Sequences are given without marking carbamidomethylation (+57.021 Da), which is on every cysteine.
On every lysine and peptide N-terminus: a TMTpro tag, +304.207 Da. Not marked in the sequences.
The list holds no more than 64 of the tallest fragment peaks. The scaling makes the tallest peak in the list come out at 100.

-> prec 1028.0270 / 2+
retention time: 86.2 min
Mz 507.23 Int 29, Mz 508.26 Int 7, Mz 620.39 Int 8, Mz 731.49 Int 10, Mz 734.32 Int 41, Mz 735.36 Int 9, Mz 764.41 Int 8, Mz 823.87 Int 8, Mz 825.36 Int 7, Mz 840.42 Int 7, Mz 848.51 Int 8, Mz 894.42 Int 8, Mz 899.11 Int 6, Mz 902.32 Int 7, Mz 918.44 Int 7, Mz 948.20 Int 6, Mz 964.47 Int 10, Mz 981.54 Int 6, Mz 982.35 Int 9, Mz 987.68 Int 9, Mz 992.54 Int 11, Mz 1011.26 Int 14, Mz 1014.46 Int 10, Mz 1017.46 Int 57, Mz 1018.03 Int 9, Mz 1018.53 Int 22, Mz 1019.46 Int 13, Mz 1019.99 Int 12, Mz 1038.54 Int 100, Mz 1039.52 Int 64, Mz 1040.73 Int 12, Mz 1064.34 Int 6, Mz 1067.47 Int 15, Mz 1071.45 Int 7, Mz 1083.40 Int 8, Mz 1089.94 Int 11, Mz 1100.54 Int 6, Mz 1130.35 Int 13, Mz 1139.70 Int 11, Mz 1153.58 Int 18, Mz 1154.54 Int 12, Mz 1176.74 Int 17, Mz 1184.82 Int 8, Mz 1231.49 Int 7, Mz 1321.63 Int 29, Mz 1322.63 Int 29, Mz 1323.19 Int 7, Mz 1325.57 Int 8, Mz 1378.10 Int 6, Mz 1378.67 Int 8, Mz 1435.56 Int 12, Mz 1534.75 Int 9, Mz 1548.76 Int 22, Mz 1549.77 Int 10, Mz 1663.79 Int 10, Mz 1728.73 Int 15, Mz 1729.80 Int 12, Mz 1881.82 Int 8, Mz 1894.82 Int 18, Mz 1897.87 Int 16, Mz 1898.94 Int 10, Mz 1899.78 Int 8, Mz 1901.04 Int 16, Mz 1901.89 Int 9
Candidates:
#1 SDLNPAN[Deamidated]GSYPFQALR (99%)
Mods: deamidation on N7; Molecular formula: C85[13C]7H140N22[15N]2O29; Calculated monoisotopic mass: 2054.0394 Da; Precursor error: +0.0 ppm; Bond coverage: 9 of 15; Measured neutral mass: 2054.039 Da
Labelled peaks:
ion	m/z
b2	507.23
b2 iso1	508.26
b3	620.39
y6	731.49
b4	734.32
b4 iso1	735.36
y7	894.42
b6	902.32
y8-NH3	964.47
y8	981.54
b7	1017.46
y9	1038.54
y9 iso1	1039.52
y10	1153.58
y10 iso1	1154.54
y12	1321.63
y12 iso1	1322.63
y13	1435.56
y14	1548.76
y14 iso1	1549.77
y15	1663.79

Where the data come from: The sample was taken from Macaca mulatta. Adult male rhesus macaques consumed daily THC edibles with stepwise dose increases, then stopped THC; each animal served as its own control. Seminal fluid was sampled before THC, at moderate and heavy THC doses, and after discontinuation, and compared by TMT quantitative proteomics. The protease here was trypsin. The spectra were recorded on Orbitrap Fusion. Fragment m/z values are accurate only to about 0.5.